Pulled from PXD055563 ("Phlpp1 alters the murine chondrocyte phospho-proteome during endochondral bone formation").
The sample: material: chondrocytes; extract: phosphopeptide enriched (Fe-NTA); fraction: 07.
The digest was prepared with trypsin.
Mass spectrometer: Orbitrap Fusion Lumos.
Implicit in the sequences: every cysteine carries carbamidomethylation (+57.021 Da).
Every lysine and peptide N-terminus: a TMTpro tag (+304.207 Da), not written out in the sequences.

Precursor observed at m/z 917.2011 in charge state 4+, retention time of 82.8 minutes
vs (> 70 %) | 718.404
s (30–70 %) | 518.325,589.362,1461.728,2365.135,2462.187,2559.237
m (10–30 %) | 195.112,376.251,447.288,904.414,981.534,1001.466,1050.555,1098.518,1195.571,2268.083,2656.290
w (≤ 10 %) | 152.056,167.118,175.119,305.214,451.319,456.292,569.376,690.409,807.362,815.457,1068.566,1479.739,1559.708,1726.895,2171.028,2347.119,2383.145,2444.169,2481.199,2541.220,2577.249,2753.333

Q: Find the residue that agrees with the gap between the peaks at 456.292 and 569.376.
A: Here the gap is 113.084, a match for leucine or isoleucine (L/I) with its residue mass of 113.084.

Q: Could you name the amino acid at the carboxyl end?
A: R, that is, arginine.

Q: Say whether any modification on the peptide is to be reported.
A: Yes. On the peptide: phosphorylation on S23.

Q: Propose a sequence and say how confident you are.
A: AAAAEPPPPPPPPPREDDPAQDS[Phospho]GPEELPLAR
Confidence: secure

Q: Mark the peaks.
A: 175.119 is y1+ +R, 456.292 is y4+ +PLA, 569.376 is y5+ +L, 981.534 is y9+, 1559.708 is y14+, 376.251 is b1+ +A, 447.288 is b2+ +A, 518.325 is b3+ +A, 589.362 is b4+ +A, 718.404 is b5+ +E, 815.457 is b6+ +P, 1050.555 is y10-H3PO4+, 1461.728 is y14-H3PO4+, 2171.028 is y20-H3PO4+, 2268.083 is y21-H3PO4+, 2365.135 is y22-H3PO4+, 2462.187 is y23-H3PO4+, 2559.237 is y24-H3PO4+, 2656.290 is y25-H3PO4+, 2753.333 is y26-H3PO4+, 690.409 is a5+, 167.118 is internal-PP-CO, 195.112 is internal-PP, 305.214 is cleaved tag

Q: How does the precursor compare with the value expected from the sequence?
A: The m/z calculates to 917.2007, so the error is +0.5 ppm.